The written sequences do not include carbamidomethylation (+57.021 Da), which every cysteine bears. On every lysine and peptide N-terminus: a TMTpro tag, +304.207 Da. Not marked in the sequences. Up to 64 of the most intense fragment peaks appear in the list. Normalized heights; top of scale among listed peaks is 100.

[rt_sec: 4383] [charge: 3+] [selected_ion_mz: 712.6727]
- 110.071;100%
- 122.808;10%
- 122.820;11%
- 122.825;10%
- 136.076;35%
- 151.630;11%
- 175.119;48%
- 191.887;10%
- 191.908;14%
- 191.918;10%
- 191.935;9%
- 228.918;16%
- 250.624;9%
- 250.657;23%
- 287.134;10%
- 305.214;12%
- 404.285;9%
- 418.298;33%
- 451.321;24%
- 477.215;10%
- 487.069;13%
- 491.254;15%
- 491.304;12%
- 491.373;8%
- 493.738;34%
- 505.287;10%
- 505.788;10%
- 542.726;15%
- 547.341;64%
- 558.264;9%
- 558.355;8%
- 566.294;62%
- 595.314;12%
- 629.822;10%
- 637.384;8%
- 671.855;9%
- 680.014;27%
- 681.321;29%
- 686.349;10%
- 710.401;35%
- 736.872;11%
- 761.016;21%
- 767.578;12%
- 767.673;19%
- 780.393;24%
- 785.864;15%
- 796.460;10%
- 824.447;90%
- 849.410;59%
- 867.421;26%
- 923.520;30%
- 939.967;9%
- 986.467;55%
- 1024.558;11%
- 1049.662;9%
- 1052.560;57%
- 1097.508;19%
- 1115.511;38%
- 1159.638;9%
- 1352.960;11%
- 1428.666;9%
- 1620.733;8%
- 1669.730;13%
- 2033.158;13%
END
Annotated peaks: {"y1+ +R": 175.119, "y4+ +YVE": 566.294, "y5+ +D": 681.321, "y6+ +V": 780.393, "y8++ +HS(ph)": 542.726, "b1+ +I": 418.298, "b2+ +E": 547.341, "b3+ +Y": 710.401, "b4+ +N": 824.447, "b5+ +V": 923.520, "b6+ +E": 1052.560, "b7++ +H": 595.314, "b10++ +S(ph)VD": 785.864, "y2-NH3+": 287.134, "y7-H3PO4+": 849.410, "y8-H3PO4+": 986.467, "y8-H3PO4++": 493.738, "y9-H3PO4+": 1115.511, "y9-H3PO4++": 558.264, "y13-H3PO4+": 1620.733, "b8-H3PO4++": 629.822, "b10-H3PO4++": 736.872, "a6+": 1024.558, "parent-H3PO4+++": 680.014, "immonium H": 110.071, "immonium Y": 136.076, "whole tag": 305.214}
Assignment: IEYNVEHS(ph)VDYVER - 0.99
Modified residues: phosphorylation on S8; Calculated monoisotopic mass: 2134.9897 Da; Precursor mass error: +3.1 ppm; Matched intensity: 67%; Bond coverage: 11 of 13; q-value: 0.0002; Protein: Syntaxin-1B (Stx1b, P61264); Precursor neutral mass: 2134.996 Da; Order not fixed by the main ion series: Y11-E13

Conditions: The sample was prepared from Mus musculus. Experimental condition: material: whole brain; time: postnatal day 21; extract: phosphopeptide immunoaffinity enrichment. Cleaved with trypsin. MS/MS on Orbitrap Fusion, fragmentation by HCD.